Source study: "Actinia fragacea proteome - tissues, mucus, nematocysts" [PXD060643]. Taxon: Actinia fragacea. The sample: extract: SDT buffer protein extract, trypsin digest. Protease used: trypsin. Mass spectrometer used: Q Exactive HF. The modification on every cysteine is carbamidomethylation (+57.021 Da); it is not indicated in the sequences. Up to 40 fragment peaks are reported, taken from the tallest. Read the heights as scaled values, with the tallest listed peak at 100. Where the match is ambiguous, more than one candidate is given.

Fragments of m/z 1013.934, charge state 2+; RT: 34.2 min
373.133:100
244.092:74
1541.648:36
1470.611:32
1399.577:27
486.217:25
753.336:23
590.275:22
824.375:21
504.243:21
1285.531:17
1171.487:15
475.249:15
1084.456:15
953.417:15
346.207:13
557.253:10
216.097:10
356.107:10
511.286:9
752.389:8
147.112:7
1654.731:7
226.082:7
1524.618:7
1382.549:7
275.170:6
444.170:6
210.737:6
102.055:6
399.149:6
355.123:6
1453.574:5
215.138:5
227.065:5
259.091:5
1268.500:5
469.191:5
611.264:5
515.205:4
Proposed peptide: NEEIAANNSMEAYDEAQK
How sure: 0.99
Runners-up: nothing close
PTMs: none
Formula: C82H127N23O35S
Calculated mass: 2025.8586 Da
Intensity explained: 90%
Backbone bonds with an ion: 16 of 17
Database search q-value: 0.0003
Ions assigned: {"b3": 373.133, "b2": 244.092, "y14": 1541.648, "y13": 1470.611, "y12": 1399.577, "b4": 486.217, "y6": 753.336, "y5": 590.275, "y7": 824.375, "y11": 1285.531, "y10": 1171.487, "y4": 475.249, "y9": 1084.456, "y8": 953.417, "y3": 346.207, "b5": 557.253, "a2": 216.097, "b3-NH3": 356.107, "y1": 147.112, "y15": 1654.731, "b2-H2O": 226.082, "y14-NH3": 1524.618, "y12-NH3": 1382.549, "y2": 275.170, "internal DEAQ": 444.170, "imm(E)": 102.055, "b3-H2O": 355.123, "y13-NH3": 1453.574, "b2-NH3": 227.065, "internal EE": 259.091, "y11-NH3": 1268.500, "b4-NH3": 469.191, "b6-NH3": 611.264}